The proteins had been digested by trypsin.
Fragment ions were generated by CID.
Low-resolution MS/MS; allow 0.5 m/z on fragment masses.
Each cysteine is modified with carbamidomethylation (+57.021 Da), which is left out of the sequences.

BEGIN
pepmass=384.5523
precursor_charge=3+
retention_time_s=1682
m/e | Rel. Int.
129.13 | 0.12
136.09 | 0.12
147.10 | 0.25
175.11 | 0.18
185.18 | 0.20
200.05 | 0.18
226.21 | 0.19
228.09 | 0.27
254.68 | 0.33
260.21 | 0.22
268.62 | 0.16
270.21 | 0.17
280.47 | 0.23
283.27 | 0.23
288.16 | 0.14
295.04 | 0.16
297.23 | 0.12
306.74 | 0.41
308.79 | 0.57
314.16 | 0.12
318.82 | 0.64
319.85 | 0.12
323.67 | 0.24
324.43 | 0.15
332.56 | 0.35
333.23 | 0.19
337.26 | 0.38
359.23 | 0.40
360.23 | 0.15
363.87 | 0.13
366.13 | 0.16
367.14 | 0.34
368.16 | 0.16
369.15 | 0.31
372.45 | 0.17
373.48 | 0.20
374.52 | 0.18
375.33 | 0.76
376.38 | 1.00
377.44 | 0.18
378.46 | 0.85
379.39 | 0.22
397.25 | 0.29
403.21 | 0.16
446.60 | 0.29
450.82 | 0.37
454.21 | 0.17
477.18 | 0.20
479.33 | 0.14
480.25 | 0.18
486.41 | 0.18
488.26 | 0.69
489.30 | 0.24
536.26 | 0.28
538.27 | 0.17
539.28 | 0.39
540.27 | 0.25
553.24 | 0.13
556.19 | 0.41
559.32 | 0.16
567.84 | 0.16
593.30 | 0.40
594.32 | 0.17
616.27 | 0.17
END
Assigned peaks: y1+ at 147.10, y2+ at 260.21, y3+ at 359.23, y4+ at 488.26, y5+ at 559.32, y6+ at 616.27, y6++ at 308.79, y7++ at 337.26, b3+ at 366.13, b4+ at 479.33, b5+ at 536.26, b5++ at 268.62, b6+ at 593.30, b6++ at 297.23, b7++ at 332.56, b8++ at 397.25, y1-H2O+ at 129.13, y4+ 13C at 489.30, b6+ 13C at 594.32
Proposed sequence: VHELGGAEVLK
Certainty: 0.99
Modifications: none; Monoisotopic mass: 1150.6346 Da; Mass error: +0.4 ppm; Share of listed intensity explained: 31%; Bonds covered: 8 of 10; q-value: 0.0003